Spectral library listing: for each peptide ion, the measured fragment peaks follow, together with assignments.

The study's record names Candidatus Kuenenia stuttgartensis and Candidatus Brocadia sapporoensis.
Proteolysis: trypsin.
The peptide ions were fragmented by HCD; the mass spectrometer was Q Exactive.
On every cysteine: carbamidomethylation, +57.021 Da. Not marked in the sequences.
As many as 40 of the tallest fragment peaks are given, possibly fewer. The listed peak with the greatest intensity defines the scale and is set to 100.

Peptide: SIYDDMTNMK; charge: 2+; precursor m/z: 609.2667
* 86.10 | 100 <imm L/I>
* 173.13 | 99 <a2+>
* 136.08 | 70 <imm Y>
* 200.14 | 47
* 129.10 | 38 <y1-H2O+>
* 84.08 | 27 <imm K-NH3>
* 187.14 | 21
* 175.12 | 21
* 110.07 | 18
* 201.12 | 18 <b2+>
* 84.05 | 16
* 120.08 | 16
* 147.11 | 14 <y1+>
* 101.07 | 11
* 87.06 | 10 <imm N>
* 130.09 | 10 <y1-NH3+>
* 155.12 | 10
* 115.09 | 10
* 159.08 | 10
* 876.49 | 10
* 226.12 | 9
* 355.07 | 8
* 102.06 | 8
* 145.10 | 7
* 1017.40 | 7 <y8+>
* 152.07 | 6
* 100.08 | 6
* 228.14 | 6
* 143.12 | 6
* 215.14 | 6
* 392.20 | 6 <y3+>
* 104.05 | 6 <imm M>
* 493.24 | 6 <y4+>
* 394.13 | 5 <int. YDD>
* 173.09 | 5
* 199.18 | 5
* 854.34 | 5 <y7+>
* 187.07 | 5
* 197.13 | 5
* 469.21 | 5
Confidence in the match: secure, 99%